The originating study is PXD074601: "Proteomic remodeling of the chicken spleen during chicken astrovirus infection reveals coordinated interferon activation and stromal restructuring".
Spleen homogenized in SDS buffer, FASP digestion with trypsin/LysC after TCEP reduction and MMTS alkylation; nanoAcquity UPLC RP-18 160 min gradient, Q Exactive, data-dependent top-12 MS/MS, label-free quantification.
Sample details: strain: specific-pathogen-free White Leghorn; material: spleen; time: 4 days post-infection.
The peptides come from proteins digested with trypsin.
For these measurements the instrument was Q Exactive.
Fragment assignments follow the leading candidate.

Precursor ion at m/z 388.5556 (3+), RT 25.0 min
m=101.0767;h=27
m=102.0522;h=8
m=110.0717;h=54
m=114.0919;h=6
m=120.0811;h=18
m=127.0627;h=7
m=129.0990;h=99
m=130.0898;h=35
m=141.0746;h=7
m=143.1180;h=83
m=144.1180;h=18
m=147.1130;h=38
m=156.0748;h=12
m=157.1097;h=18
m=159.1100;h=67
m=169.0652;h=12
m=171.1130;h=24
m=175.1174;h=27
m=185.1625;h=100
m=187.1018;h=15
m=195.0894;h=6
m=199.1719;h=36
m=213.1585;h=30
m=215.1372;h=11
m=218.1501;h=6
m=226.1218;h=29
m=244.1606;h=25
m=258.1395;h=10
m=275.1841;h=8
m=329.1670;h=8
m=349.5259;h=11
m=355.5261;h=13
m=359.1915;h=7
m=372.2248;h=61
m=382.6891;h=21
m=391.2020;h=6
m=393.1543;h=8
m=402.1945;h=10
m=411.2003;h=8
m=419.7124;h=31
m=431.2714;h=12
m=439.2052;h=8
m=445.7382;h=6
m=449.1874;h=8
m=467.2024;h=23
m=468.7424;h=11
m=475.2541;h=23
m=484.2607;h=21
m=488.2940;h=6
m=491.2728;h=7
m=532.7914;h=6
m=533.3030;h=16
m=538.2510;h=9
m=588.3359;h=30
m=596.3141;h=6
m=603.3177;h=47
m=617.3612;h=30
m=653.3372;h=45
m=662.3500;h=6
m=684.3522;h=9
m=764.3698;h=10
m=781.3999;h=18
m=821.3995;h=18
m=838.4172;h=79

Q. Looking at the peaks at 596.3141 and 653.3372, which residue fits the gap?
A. The distance between the peaks is 57.0231, which fits the residue mass of glycine (G), 57.0215.

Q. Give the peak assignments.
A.
immonium H	110.07
y1	147.11
a2	185.16
b2	213.16
y3	372.22
y7-NH3²⁺	382.69
y7²⁺	391.20
y8-NH3²⁺	411.20
y8²⁺	419.71
y4-H2O	491.27
y10²⁺	532.79
y5	596.31
y6	653.34
y7-NH3	764.37
y7	781.40
y8	838.42

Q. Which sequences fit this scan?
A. VLIGQGSHPQK
Posterior probability: 99%

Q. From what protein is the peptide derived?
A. Filamin B (FLNB, A0A1D5NYG3), residues 753 to 763 (shared; other genes: 1).

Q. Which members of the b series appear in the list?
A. b2.

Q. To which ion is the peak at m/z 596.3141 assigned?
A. m/z 596.3141 represents y5, namely the last 5 residues (SHPQK), charge 1+.